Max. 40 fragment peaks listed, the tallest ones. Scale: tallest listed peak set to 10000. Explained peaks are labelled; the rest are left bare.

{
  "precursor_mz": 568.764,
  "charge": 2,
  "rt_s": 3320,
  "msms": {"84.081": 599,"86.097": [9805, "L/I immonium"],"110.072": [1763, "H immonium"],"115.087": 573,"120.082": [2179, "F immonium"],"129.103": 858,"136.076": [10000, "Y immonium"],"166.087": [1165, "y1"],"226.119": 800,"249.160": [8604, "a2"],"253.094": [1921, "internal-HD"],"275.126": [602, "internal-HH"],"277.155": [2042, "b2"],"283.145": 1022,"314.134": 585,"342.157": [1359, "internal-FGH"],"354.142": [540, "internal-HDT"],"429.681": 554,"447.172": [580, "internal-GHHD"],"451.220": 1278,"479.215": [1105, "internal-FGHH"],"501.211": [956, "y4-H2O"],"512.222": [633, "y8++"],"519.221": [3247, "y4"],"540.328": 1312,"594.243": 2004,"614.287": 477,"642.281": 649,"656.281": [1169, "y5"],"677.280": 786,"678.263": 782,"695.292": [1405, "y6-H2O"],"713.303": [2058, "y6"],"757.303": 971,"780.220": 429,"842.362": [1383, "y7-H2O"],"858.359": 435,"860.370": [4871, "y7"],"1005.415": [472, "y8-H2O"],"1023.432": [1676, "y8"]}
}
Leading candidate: IYFGHHDTF
How sure: 0.99
Alternative assignments: none
Calculated mass: 1135.5087 Da
Explained intensity: 81%
Bond coverage: 6 of 8
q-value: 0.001
Protein match: FAST kinase domain-containing protein 3, mitochondrial (FASTKD3, Q14CZ7)
Location: 342-350
Taxon: Homo sapiens

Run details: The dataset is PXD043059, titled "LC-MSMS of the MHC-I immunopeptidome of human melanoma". The sample derives from Homo sapiens. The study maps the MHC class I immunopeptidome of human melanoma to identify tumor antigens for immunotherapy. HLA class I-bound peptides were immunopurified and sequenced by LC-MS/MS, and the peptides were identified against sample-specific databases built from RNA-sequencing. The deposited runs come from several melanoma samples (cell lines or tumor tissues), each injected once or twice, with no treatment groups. Conditions of this sample: extract: MHC class I immunoprecipitated peptides. Protease digestion: not performed. What were the spectra measured on? orbitrap.